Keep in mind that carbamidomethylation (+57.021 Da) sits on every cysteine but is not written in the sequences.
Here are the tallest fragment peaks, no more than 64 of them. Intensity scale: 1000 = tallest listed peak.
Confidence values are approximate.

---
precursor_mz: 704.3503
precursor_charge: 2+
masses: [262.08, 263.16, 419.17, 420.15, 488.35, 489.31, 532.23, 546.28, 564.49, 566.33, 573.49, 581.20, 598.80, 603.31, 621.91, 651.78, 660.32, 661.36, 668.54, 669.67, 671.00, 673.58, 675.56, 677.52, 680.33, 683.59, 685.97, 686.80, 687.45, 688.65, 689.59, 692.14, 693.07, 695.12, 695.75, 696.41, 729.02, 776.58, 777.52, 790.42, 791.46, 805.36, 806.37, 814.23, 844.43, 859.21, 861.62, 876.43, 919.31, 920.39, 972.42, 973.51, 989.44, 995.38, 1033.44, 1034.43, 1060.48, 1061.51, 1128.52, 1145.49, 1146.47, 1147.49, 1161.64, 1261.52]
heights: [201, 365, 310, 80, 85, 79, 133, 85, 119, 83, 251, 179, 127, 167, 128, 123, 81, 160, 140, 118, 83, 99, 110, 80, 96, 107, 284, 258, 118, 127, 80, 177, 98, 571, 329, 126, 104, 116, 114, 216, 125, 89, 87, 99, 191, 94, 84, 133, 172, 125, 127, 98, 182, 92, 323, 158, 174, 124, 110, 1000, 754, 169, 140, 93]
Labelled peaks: {"y(2) +PF": 263.16, "y(3) +R": 419.17, "y(4) +L": 532.23, "y(5) +E": 661.36, "y(6) +E": 790.42, "y(7) +E": 919.31, "y(8) +N": 1033.44, "b(2) +FN": 262.08, "b(7)": 876.43, "b(8) +L": 989.44, "b(9) +R": 1145.49, "b(7)-NH3": 859.21, "b(8)-NH3": 972.42, "b(10) 2+ or y(10)-H2O 2+": 621.91, "b(9)-NH3 or y(9)-H2O": 1128.52, "parent-H2O 2+": 695.12, "y(3) 13C": 420.15, "y(6) 13C": 791.46, "y(7) 13C": 920.39, "b(8)-NH3 13C": 973.51, "y(8) 13C": 1034.43}
Best candidate: FNINEEELRPF
Conf.: 0.99
Calculated monoisotopic mass: 1406.6830 Da; Bonds covered: 8 of 10; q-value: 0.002; From protein: oligopeptidase A (KP509_12G069900, A0A8T2TK49); Species: Ceratopteris richardii; Peptide ends: one end was not made by the enzyme

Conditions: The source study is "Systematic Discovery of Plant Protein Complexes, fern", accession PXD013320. The sample originates from Ceratopteris richardii. The sample was digested using trypsin. Mass spectrometer used: Orbitrap Fusion. Fragment tolerance: 0.5 m/z.